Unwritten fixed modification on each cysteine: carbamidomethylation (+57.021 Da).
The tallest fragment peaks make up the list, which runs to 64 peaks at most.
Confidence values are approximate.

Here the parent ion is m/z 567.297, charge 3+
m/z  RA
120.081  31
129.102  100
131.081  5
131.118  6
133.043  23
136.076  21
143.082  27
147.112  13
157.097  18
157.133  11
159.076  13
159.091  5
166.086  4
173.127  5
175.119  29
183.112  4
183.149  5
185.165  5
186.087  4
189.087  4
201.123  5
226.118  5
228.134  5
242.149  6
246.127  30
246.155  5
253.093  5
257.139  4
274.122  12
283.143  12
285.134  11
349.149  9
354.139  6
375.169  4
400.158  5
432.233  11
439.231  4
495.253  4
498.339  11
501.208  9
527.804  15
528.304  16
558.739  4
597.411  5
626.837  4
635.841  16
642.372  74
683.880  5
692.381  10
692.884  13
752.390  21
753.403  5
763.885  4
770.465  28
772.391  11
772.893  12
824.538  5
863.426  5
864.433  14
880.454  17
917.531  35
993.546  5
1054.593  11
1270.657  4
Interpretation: [Carbamyl]-ICLTDHFKPLWAR
Chance of being right: 0.99
Calculated monoisotopic mass: 1698.8664 Da
Intensity explained: 68%
Measured neutral mass: 1698.869 Da
Peak labels:
120.081 imm. F
129.102 a1
133.043 imm. C(cam)
157.097 b1
159.091 imm. W
175.119 y1
246.127 int. CL-CO
246.155 y2
253.093 int. DH
257.139 int. HF-CO
274.122 int. CL
285.134 int. HF
354.139 int. TDH
375.169 int. CLT
400.158 int. DHF
432.233 y3
501.208 int. TDHF
527.804 y8²⁺
528.304 y8²⁺ M+1
626.837 y10-H2O²⁺
635.841 y10²⁺
642.372 y5
683.880 y11-NH3²⁺
692.381 y11²⁺
692.884 y11²⁺ M+1
763.885 y12-NH3²⁺
770.465 y6
772.391 y12²⁺
772.893 y12²⁺ M+1
917.531 y7
1054.593 y8
1270.657 y10

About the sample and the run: Sample: Homo sapiens. Recorded for this sample: material: lung tissue; clinical group: adjacent non-tumor lung; method: label-free LC-MS/MS, Q Exactive, basic reversed-phase fractionation; fraction: bRPLC fraction 11. The proteins were cleaved with trypsin. Frag. method: HCD.